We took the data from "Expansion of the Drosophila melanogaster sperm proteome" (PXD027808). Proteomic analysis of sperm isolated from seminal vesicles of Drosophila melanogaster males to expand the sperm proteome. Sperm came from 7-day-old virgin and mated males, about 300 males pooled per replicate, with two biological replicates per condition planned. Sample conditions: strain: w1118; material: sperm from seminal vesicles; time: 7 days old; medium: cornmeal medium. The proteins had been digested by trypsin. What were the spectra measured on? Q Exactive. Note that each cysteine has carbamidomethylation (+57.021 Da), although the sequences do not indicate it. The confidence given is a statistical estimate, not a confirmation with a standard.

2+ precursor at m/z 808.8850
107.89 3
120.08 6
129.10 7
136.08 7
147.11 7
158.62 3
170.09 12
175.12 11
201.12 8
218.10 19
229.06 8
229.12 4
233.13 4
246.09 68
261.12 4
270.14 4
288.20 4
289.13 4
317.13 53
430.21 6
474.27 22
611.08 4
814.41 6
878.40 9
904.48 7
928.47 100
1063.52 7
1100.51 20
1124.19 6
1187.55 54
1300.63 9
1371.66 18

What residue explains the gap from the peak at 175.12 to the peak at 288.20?
Measured gap 113.08 versus residue mass 113.08: a match to leucine or isoleucine (L/I).

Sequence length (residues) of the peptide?
Length: 15 residues.

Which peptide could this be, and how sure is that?
NMALSGDPELDGEIR 99%

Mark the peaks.
928.47 y8 | 246.09 b2 | 1187.55 y11 | 317.13 b3 | 474.27 y4 | 1100.51 y10 | 218.10 a2 | 1371.66 y13 | 175.12 y1 | 1300.63 y12 | 201.12 internal LS | 229.06 b2-NH3 | 430.21 b4 | 288.20 y2 | 229.12 internal LD | 289.13 a3

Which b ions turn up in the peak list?
b2, b3 and b4.

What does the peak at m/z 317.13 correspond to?
m/z 317.13 is labelled b3, which refers to the first 3 residues (NMA), charge 1+.

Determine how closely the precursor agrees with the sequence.
Theoretical m/z 808.8829; mass error +2.6 ppm.

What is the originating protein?
AT28824p (Pgm2a, Q86NU8), residues 33 to 47.